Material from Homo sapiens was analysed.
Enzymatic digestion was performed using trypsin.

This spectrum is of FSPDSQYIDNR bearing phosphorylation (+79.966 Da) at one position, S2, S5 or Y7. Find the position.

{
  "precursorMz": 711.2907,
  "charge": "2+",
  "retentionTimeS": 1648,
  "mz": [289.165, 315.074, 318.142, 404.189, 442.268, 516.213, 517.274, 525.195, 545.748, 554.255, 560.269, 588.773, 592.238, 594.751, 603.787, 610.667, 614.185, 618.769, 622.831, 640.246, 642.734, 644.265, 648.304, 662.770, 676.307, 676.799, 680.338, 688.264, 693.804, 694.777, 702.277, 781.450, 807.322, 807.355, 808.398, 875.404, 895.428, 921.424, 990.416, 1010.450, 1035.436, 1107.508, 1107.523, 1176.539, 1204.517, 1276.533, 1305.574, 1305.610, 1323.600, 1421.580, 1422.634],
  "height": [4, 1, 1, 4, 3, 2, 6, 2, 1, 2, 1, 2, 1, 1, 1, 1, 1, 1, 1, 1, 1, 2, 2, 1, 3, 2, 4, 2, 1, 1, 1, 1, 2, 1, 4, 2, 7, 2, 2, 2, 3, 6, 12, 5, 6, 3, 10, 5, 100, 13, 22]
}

It is S2, and not S5, that fits y9++ at 554.255, y7 at 895.428 and y9 at 1107.508. The fragment evidence, y5 at 680.338, y7 at 895.428 and y9 at 1107.508, agrees with S2 but not with Y7. So it is S2: FS[Phospho]PDSQYIDNR.

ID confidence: high, 99%
Fragment annotation:
m/z 289.165: y2
m/z 315.074: b2
m/z 404.189: y3
m/z 516.213: b5-H3PO4
m/z 517.274: y4
m/z 545.748: y9-NH3++
m/z 554.255: y9++
m/z 588.773: y10-H3PO4++
m/z 614.185: b5
m/z 644.265: b6-H3PO4
m/z 680.338: y5
m/z 808.398: y6
m/z 895.428: y7
m/z 1010.450: y8
m/z 1035.436: b9-H3PO4
m/z 1107.508: y9
m/z 1176.539: y10-H3PO4
m/z 1421.580: precursor